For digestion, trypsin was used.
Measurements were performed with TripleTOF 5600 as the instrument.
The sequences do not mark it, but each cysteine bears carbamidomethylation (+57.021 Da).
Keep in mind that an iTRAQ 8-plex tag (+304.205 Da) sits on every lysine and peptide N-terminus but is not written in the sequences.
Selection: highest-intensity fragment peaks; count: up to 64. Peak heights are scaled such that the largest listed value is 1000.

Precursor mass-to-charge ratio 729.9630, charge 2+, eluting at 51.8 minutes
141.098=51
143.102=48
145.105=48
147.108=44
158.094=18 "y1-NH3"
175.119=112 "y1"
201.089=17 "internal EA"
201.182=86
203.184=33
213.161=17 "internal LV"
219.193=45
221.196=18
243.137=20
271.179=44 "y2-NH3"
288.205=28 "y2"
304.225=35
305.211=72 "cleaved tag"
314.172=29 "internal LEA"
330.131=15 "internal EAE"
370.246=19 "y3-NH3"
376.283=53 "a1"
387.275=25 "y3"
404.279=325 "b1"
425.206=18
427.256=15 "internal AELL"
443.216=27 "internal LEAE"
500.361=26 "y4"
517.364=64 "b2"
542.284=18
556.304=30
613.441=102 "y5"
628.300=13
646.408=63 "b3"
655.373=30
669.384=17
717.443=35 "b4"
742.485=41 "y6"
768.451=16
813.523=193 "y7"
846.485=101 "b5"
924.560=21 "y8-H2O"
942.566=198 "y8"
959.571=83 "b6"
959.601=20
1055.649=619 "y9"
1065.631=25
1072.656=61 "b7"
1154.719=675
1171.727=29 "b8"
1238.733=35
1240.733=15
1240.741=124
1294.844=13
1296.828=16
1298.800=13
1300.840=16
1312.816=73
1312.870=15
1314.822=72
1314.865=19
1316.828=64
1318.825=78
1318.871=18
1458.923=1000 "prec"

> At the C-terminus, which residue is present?
Arginine [R].

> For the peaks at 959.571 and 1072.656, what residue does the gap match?
The two peaks differ by 113.085; this matches leucine or isoleucine (L/I), residue mass 113.084.

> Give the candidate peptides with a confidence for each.
VLEAELLVLR
Probability correct: 0.99

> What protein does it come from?
Neurofilament light polypeptide (NEFL, A0ABI7YWN3), residues 138 to 147.

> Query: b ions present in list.
b1, b2, b3, b4, b5, b6, b7 and b8.

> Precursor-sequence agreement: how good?
Calculated m/z 729.9635 implies an error of -0.7 ppm.

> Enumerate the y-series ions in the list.
y1, y2, y3, y4, y5, y6, y7, y8 and y9.